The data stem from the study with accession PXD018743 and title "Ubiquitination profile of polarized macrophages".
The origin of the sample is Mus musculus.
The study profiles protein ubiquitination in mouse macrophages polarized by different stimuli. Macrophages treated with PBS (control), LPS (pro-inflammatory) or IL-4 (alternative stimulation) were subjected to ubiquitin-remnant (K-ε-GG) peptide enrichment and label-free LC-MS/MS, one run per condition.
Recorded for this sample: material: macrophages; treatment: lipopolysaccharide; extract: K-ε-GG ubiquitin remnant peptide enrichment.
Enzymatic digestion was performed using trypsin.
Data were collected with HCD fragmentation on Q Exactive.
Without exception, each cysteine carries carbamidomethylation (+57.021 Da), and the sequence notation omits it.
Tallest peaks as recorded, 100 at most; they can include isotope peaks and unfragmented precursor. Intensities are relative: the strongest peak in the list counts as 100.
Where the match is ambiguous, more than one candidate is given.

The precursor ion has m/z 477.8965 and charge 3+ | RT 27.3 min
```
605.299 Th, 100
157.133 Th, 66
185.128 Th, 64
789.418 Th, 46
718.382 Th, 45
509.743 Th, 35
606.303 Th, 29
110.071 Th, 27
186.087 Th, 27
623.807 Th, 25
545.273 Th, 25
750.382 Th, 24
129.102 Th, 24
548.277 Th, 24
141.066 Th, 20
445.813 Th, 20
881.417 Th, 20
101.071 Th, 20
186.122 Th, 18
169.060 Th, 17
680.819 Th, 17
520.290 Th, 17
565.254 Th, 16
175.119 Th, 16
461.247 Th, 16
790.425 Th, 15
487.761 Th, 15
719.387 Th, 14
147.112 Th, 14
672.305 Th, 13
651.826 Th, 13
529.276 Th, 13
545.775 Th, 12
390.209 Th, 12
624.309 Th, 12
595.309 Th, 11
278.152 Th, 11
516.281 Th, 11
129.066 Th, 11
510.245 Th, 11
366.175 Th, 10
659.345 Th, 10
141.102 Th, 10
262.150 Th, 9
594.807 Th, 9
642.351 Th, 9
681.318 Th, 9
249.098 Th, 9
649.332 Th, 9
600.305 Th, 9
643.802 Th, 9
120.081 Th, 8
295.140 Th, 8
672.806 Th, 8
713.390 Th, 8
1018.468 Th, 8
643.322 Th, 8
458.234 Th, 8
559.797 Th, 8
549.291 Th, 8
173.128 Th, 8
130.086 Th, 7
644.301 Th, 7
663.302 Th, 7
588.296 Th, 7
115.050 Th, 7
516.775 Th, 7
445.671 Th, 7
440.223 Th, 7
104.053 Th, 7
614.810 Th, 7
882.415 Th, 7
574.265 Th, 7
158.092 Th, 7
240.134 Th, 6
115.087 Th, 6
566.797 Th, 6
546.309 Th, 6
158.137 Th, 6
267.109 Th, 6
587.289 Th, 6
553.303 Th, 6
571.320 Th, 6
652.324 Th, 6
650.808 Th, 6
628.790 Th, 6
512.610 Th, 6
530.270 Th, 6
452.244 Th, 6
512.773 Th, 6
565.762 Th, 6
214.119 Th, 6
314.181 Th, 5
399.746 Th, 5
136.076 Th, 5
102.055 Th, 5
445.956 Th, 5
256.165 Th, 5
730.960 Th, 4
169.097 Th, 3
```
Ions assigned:
- Imm-E, 102.055
- Imm-M, 104.053
- Imm-H, 110.071
- y_1-H2O, 129.102
- y_1-NH3, 130.086
- y_1, 147.112
- a_2, 158.092
- b_2-NH3, 169.060
- b_2, 186.087
- y_2, 278.152
- internal-VEH, 366.175
- y_7^2, 509.743
- y_7^2 13C, 510.245
- y_3, 520.290
- y_8-H2O^2, 565.254
- y_8^2, 574.265
- y_4, 649.332
- y_10-NH3^2, 672.305
- y_10-NH3^2 13C, 672.806
- y_10^2, 680.819
- y_10^2 13C, 681.318
- y_5, 750.382
- y_6, 881.417
- y_6 13C, 882.415
Assignment: ANVEHMTEK[GG]MK [very strong, 99%]
Modified residues: a diglycine remnant of ubiquitin on K9
Calculated mass: 1430.6646 Da
Mass error: +2.1 ppm
Matched intensity: 26%
Backbone bonds with an ion: 10 of 10
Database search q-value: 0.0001
From protein: ATP-dependent 6-phosphofructokinase, liver type (Pfkl, P12382)
Protein's organism: Mus musculus
Measured neutral mass: 1430.668 Da
Order not shown by the fragments: none